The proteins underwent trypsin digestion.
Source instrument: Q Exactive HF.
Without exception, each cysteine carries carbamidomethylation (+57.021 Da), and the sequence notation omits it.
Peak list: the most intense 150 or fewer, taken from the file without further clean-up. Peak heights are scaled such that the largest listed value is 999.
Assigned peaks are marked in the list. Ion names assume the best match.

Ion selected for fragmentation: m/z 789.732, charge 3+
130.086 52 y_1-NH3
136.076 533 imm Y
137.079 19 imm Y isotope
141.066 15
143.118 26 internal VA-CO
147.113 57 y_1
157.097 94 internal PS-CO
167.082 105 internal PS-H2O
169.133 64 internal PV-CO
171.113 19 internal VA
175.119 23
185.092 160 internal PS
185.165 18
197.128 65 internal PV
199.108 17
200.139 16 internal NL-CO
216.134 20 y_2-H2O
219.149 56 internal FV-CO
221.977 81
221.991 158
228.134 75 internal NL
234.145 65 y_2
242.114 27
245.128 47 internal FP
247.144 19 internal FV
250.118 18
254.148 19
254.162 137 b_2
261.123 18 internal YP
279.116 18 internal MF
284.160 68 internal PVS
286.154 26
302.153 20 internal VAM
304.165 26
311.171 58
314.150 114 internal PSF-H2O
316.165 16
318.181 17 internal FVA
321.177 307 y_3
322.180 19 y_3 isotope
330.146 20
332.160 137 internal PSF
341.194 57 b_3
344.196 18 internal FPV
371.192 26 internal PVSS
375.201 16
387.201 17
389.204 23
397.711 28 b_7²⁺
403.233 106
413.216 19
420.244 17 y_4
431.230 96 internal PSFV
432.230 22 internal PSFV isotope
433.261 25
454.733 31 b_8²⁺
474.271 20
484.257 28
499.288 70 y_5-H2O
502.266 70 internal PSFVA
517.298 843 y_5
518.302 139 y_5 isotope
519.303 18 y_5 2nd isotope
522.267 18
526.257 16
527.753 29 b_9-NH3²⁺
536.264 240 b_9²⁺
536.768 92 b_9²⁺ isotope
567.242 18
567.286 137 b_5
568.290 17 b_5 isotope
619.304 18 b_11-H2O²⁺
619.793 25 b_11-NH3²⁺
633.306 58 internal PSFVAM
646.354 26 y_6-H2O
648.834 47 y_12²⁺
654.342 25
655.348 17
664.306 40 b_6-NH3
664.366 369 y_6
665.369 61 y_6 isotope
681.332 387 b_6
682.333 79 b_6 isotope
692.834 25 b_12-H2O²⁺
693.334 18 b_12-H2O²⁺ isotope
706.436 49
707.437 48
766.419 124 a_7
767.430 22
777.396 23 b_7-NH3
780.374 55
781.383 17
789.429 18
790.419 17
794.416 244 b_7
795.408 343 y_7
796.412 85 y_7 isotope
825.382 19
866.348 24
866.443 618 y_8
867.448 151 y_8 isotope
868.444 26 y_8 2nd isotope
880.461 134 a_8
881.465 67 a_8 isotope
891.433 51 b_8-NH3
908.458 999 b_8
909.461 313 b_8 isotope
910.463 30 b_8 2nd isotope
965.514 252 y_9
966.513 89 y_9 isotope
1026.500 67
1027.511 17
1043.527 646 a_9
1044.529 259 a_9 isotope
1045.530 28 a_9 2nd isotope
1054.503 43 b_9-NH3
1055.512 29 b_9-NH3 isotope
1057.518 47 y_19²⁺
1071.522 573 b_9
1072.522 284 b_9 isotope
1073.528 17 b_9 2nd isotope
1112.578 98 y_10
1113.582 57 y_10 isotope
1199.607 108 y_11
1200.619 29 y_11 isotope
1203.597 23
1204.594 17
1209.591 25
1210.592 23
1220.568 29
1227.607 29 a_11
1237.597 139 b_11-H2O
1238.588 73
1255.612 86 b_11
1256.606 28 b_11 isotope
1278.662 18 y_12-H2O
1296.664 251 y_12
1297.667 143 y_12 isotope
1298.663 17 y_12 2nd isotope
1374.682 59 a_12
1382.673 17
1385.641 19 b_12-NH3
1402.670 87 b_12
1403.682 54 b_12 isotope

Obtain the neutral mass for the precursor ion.
A neutral mass of 2366.174 Da follows from (m/z − 1.00728) × 3.

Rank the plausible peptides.
RPSPENLNYPSFVAMFPVSSK
Estimated probability: 0.99
Lower-ranked matches: -

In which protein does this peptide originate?
Subtilisin-like protease (KK1_021953, A0A151TMP3), residues 425 to 445.

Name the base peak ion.
The peak at m/z 908.458 belongs to b_8, i.e. the first 8 residues (RPSPENLN), charge 1+.